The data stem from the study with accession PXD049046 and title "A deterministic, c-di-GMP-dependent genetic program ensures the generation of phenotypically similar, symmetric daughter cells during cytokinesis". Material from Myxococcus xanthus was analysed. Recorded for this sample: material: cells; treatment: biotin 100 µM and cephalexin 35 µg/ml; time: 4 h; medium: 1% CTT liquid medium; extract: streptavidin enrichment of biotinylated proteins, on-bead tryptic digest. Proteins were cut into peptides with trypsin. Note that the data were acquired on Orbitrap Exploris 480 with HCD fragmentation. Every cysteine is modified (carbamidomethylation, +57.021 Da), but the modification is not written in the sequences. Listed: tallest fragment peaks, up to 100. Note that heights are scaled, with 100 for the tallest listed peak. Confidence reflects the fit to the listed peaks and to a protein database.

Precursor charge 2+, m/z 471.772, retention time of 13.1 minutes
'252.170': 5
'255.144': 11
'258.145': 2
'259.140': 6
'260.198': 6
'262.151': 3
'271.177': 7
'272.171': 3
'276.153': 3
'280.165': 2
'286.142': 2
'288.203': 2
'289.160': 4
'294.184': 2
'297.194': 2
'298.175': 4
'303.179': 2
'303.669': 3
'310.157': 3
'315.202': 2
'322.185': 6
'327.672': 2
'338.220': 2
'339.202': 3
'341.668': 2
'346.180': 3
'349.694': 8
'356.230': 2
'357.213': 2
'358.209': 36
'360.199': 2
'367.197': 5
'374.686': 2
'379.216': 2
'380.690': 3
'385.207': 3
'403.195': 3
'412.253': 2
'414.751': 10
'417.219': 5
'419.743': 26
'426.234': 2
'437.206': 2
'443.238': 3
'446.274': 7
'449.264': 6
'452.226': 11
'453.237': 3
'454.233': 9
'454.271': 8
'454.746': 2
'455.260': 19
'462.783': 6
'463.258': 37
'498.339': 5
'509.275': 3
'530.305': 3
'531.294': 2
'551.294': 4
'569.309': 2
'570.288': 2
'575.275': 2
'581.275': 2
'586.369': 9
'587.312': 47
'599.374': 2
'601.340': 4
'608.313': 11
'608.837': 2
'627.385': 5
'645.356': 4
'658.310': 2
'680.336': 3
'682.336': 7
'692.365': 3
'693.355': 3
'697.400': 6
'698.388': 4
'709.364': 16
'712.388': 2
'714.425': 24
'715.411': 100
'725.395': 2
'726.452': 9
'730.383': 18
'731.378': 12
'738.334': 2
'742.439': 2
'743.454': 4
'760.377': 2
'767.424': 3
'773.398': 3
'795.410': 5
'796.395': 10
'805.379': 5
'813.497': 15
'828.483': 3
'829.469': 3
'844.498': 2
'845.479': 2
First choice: LVEALGGQR
Estimated probability: 90%
Close rivals: none found
Modified residues: none; Calculated monoisotopic mass: 941.5294 Da; Protein match: Non-ribosomal peptide synthetase/polyketide synthase (MXAN_3779, Q1D5W2); Protein's organism: Myxococcus xanthus; Neutral mass: 941.529 Da; Residues whose order the peaks leave open: L1-V2, Q8-R9
Interpreted peaks: y2 +QR 303.179, y3 +G 360.199, y4 +G 417.219, y5 +L 530.305, y6 +A 601.340, y7 +E 730.383, precursor-NH3++ 463.258
Another precursor seems to contribute: KVQGILQR [z=2] - b3 356.230, y5 586.369, y6 714.425, y7 813.497